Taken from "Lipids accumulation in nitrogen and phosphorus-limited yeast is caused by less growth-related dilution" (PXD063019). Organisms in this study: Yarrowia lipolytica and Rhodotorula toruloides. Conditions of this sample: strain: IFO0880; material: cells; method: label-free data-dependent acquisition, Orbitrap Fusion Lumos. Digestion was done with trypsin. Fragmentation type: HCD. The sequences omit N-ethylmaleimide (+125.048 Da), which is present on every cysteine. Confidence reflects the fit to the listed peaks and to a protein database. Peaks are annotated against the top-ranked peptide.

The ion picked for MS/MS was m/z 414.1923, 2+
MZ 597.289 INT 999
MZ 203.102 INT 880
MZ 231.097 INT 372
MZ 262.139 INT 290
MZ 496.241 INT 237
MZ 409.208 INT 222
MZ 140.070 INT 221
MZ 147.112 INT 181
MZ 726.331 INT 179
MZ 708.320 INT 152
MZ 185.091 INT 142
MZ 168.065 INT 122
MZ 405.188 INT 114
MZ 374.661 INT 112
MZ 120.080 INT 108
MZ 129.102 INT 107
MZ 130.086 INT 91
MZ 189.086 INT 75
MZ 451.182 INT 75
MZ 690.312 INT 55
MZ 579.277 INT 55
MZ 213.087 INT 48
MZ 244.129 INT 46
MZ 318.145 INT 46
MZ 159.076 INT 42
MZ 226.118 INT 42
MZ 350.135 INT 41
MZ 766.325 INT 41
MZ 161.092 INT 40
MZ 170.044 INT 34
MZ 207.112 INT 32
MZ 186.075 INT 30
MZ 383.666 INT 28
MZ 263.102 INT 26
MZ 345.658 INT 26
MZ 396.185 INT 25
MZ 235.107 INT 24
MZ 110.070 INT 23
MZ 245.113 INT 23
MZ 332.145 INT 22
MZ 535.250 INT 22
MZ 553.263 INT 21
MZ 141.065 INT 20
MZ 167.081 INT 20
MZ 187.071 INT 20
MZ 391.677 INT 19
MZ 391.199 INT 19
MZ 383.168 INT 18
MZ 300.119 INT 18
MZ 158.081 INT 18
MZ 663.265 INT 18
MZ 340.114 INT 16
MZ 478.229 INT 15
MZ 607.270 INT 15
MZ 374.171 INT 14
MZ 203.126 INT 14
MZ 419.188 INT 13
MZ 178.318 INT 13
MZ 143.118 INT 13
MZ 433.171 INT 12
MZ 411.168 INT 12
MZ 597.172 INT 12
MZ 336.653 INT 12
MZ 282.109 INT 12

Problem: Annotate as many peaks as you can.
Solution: y1 +K at 147.112, y2 +D at 262.139, y3 +F at 409.208, y4 +S at 496.241, y5 +T at 597.289, y6 +E at 726.331, b2 +TE at 231.097, b3 +T at 332.145, y1-H2O at 129.102, y1-NH3 at 130.086, y2-H2O at 244.129, y2-NH3 at 245.113, y3-H2O at 391.199, y4-H2O at 478.229, y5-H2O at 579.277, y6-H2O at 708.320, b2-H2O at 213.087, b6-H2O at 663.265, a2 at 203.102, prec-H2O++ at 405.188, internal TS-CO at 161.092, internal TS at 189.086, internal SF-CO at 207.112, internal SF at 235.107, internal FD at 263.102, internal SFD at 350.135, internal TSFD at 451.182, imm(F) at 120.080

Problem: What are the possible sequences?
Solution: TETSFDK, 99%

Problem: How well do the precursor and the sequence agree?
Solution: The calculated m/z is 414.1927, so the error is -1.0 ppm.

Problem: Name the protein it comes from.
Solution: Translationally-controlled tumor protein homolog (RHTO0S_02e09934g, A0A061AIT3, Rhodotorula toruloides), residues 74 to 80; the same sequence is also encoded elsewhere (other genes: 1).

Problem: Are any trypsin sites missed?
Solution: Count: 0.